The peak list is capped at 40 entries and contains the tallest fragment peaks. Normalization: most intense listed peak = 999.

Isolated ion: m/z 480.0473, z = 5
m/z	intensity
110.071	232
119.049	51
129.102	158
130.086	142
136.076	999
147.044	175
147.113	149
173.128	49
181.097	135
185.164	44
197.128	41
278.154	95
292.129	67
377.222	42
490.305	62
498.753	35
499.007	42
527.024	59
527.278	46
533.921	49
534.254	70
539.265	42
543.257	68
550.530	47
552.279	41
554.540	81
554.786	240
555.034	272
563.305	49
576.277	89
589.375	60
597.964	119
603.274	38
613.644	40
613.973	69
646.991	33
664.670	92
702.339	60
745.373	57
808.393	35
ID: YQLSIHEREDSPQSHVLVMK (99%)
Modifications: none; Molecular formula: C104H166N30O33S; Calculated mass: 2395.1954 Da; Order taken from the database: Y1-Q2, S4-I5, E7-D10, S11-H15
What each peak is:
147.113 → y(1)
278.154 → y(2)
377.222 → y(3)
490.305 → y(4)
589.375 → y(5)
563.305 → y(10) 2+
552.279 → y(14) 3+
597.964 → y(15) 3+
664.670 → y(17) 3+
292.129 → b(2)
129.102 → y(1)-H2O
130.086 → y(1)-NH3
110.071 → immonium H
136.076 → immonium Y

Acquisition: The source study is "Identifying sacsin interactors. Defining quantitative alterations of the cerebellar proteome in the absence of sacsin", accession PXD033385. The study covers Homo sapiens and Mus musculus. The sample: strain: C57BL/6; material: cerebellum; genotype: wild type; extract: whole tissue lysate (8 M urea); method: Orbitrap Exploris 480. Digestion was done with trypsin. Fragmentation = HCD.